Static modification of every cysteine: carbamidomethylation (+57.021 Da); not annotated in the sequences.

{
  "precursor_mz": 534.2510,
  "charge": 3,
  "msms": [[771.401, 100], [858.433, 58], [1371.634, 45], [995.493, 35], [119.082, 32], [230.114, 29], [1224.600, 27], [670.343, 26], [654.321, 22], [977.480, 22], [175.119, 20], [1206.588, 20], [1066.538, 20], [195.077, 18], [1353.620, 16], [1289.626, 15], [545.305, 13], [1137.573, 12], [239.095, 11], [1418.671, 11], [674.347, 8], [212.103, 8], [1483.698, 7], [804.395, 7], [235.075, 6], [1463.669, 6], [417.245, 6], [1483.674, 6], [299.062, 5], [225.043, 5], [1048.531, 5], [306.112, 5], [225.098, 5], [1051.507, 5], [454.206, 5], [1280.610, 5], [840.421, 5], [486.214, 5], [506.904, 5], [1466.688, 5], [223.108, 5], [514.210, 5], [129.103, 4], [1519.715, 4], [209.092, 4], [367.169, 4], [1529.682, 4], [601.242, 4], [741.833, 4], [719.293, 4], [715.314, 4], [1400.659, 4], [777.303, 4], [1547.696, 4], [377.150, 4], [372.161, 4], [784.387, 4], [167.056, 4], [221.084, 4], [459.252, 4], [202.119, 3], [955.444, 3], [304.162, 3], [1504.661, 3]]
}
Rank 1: TQM[Oxidation]SAAHSPEQIER
Assignment confidence: 99%
Monoisotopic mass: 1599.7311 Da | Precursor error: +0.0 ppm | Precursor neutral mass: 1599.731 Da
Identified fragments:
y1+ 175.119
a2+ 202.119
b2-H2O+ 212.103
internal HS 225.098
b2+ 230.114
internal M[Oxidation]S 235.075
y2+ 304.162
internal M[Oxidation]SA 306.112
b7++ 372.161
b3+ 377.150
y3+ 417.245
y4+ 545.305
y5+ 674.347
y13-NH3++ 741.833
y6+ 771.401
y7-H2O+ 840.421
y7+ 858.433
y8-H2O+ 977.480
y8+ 995.493
y9+ 1066.538
y10+ 1137.573
y11-H2O+ 1206.588
y11+ 1224.600
y12-H2O+ 1353.620
y12+ 1371.634

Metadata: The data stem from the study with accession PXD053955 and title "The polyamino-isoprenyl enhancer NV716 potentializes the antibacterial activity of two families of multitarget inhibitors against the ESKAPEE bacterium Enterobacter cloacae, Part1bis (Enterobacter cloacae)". Sampled organism(s): Enterobacter cloacae. Conditions of this sample: strain: ATCC 23355; material: cell lysate; extract: streptavidin enrichment of click-labelled proteins. For digestion, trypsin was used. For these measurements the instrument was Q Exactive Plus. Fragments with a clear isotope pattern were recalculated as singly charged ions.